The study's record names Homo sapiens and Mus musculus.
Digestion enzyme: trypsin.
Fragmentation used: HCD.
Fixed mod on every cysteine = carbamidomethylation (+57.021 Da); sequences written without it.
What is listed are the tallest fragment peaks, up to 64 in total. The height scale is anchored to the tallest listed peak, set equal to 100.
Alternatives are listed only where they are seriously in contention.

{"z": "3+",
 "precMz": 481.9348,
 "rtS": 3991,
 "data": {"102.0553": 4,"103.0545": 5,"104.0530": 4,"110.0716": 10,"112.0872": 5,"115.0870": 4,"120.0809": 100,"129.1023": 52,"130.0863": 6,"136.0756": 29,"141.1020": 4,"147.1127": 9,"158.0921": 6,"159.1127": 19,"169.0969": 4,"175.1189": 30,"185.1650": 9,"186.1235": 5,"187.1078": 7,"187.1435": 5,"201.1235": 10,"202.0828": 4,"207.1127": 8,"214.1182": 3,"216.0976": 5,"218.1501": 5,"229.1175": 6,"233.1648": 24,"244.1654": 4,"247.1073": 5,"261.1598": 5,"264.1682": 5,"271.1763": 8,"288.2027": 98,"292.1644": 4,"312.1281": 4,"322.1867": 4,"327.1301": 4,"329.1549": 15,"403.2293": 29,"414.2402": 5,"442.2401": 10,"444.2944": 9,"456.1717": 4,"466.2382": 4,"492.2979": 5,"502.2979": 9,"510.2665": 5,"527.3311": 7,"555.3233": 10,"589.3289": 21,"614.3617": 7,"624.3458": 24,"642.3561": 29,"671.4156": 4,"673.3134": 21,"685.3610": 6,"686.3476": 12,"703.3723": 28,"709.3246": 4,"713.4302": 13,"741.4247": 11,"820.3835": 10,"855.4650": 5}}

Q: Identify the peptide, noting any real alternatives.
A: GDRIISVNSVDLR 99%

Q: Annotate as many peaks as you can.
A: 288.20 = y2; 175.12 = y1; 403.23 = y3; 642.36 = b6; 703.37 = y6; 624.35 = b6-H2O; 589.33 = y5; 159.11 = internal SV-CO; 329.15 = b3; 713.43 = a7; 686.35 = y6-NH3; 741.42 = b7; 201.12 = internal IS; 442.24 = b4; 555.32 = b5; 502.30 = y4; 271.18 = y2-NH3; 614.36 = a6; 187.11 = internal SV; 527.33 = a5; 685.36 = y6-H2O; 158.09 = y1-NH3; 229.12 = internal DL; 186.12 = internal VN-CO; 855.47 = b8; 112.09 = imm R-NH3; 169.10 = internal SV-H2O; 202.08 = internal NS; 312.13 = b3-NH3; 214.12 = internal VN